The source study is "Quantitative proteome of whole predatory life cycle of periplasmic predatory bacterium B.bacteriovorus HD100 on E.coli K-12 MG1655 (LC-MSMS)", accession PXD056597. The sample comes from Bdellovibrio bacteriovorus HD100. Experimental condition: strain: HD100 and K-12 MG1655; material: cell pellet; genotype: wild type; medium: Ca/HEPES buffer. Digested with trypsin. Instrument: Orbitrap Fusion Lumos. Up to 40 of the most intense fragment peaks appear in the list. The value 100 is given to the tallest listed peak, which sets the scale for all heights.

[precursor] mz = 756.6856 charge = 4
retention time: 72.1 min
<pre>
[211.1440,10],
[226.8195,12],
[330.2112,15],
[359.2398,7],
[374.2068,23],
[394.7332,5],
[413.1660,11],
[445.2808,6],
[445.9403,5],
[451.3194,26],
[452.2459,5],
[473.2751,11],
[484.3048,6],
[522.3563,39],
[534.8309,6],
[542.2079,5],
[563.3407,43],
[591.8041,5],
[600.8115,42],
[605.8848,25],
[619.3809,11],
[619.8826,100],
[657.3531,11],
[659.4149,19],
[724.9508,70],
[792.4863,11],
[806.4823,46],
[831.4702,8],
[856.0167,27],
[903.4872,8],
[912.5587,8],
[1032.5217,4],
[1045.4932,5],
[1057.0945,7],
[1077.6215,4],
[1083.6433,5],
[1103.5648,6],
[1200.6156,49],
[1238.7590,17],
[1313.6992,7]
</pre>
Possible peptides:
1) [TMTpro]-TK[TMTpro]ETGIPLYVLPAEDEHAK[TMTpro] [99%]
Modifications: a TMTpro tag on the N-terminus, a TMTpro tag on K2 and a TMTpro tag on K19
Elemental formula: C119[13C]21H226N26[15N]6O40
Monoisotopic mass: 3022.7161 Da
Bond coverage: 15 of 18
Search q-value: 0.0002
Protein match: Uncharacterized protein (Bd0991, Q6MP73)
Residues: 142-160
Protein's organism: Bdellovibrio bacteriovorus
Stretches of unproven order: T1-E3, P7-L8
Peak labels: internal IP 211.1440, y3++ 330.2112, internal PLY 374.2068, y4++ 394.7332, internal PAED 413.1660, y1+ 451.3194, y5++ 452.2459, internal PLYV 473.2751, b3++ 484.3048, y2+ 522.3563, b4++ 534.8309, internal PAEDE 542.2079, b5++ 563.3407, y8-H2O++ 591.8041, y8++ 600.8115, b6++ 619.8826, y9++ 657.3531, y3+ 659.4149, b8++ 724.9508, b9++ 806.4823, b10++ 856.0167, y5+ 903.4872, b11++ 912.5587, y6+ 1032.5217, y7+ 1103.5648, y8+ 1200.6156, b6+ 1238.7590, y9+ 1313.6992